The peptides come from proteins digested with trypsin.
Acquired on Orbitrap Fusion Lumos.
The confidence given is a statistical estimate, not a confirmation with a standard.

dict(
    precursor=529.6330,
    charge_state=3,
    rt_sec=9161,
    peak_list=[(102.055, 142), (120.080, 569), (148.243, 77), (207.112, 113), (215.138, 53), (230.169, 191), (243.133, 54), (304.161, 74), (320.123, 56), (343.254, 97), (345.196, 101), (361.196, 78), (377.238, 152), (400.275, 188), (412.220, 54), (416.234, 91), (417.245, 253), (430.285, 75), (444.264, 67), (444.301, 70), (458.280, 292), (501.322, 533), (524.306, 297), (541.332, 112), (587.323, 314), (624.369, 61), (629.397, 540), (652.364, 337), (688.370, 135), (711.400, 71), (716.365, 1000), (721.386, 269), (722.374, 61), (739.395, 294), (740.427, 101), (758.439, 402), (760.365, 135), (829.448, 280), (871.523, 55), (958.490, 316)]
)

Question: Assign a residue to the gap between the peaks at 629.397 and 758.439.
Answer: The gap equals 129.042 and corresponds to glutamate (E), which has a residue mass of 129.043.

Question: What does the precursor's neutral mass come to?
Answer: Computed: 1585.877 Da. Method: (m/z − 1.00728) × 3.

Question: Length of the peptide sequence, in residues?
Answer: Number of residues: 11.

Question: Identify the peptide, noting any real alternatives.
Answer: (tmt)-DLEELEVILRE - very high

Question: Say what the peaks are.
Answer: 102.055 imm E, 215.138 LE-CO internal, 230.169 intact tag, 243.133 LE internal, 304.161 y2, 345.196 b1, 417.245 y3, 430.285 a2, 458.280 b2, 587.323 b3, 629.397 y5, 688.370 a4, 716.365 b4, 740.427 y6-H2O, 758.439 y6, 829.448 b5, 871.523 y7, 958.490 b6

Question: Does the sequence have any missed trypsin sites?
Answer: Missed sites: 1, after R10.

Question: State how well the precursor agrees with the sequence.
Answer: The theoretical m/z is 529.6328, which gives an error of +0.4 ppm.

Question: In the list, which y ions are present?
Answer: y2, y3, y5, y6 and y7.

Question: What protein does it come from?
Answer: Regulator of microtubule dynamics protein 3 (RMDN3, A0ABI7XJ25), residues 483 to 493.